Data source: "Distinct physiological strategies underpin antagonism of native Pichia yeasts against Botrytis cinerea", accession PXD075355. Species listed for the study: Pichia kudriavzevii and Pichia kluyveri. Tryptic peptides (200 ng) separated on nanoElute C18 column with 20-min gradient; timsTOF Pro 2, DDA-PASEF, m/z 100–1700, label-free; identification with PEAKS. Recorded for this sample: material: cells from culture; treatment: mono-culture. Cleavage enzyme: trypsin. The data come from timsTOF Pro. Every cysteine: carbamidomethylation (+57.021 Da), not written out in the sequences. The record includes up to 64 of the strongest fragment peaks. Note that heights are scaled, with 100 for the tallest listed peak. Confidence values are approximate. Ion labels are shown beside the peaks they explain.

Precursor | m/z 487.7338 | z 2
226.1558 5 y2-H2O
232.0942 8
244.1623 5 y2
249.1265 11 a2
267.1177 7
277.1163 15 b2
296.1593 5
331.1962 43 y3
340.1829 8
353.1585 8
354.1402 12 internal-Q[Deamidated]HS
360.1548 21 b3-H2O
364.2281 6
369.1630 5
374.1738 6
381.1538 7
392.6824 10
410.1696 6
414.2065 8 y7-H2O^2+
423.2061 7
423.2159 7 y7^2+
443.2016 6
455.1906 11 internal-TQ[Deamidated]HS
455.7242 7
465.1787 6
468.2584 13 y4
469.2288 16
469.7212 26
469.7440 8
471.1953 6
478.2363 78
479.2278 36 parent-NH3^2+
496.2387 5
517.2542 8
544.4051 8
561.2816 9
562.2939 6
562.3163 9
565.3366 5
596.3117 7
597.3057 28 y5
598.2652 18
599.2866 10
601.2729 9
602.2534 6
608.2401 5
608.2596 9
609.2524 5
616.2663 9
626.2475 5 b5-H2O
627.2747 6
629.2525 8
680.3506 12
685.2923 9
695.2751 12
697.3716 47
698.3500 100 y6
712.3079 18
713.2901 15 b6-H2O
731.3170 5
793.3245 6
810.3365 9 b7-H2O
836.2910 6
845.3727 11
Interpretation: EFTQ[Deamidated]HSPK, probability 0.99
Molecular formula: C43H63N11O15
Calculated mass: 973.4505 Da
Precursor mass error: +2.6 ppm
Explained intensity: 41%
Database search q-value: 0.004